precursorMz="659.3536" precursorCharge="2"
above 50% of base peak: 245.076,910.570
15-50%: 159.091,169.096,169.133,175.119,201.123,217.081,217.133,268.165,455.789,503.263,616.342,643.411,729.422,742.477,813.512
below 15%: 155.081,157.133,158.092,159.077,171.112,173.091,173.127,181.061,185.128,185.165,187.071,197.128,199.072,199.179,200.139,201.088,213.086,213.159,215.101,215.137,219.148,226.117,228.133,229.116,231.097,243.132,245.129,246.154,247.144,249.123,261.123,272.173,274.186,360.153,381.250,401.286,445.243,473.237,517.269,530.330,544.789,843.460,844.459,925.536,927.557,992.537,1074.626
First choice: DEYPAVLEILR
Chance of being right: 0.99
Mods: none | Elemental formula: C60H96N14O19 | Monoisotopic mass: 1316.6976 Da | Intensity explained: 56% | Cleavages seen: 8 of 10 | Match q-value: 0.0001 | Neutral mass: 1316.693 Da | Order not shown by the fragments: D1-E2
Peak annotations: y1-NH3 (158.092), int PA (169.096), int AV (171.112), y1 (175.119), int VL-CO (185.165), int VL (213.159), int LE-CO (215.137), a2 (217.081), int LE (243.132), b2 (245.076), int YP (261.123), int PAV (268.165), int PAVL (381.250), y3 (401.286), y8(2+) (455.789), y4 (530.330), y5 (643.411), y6 (742.477), y7 (813.512), y8 (910.570)

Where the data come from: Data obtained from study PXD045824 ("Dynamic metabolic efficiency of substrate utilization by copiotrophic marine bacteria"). Species in the dataset: Alteromonas macleodii and Ruegeria pomeroyi DSS-3. Proteolytic enzyme: trypsin. The mass spectrometer was Orbitrap Fusion.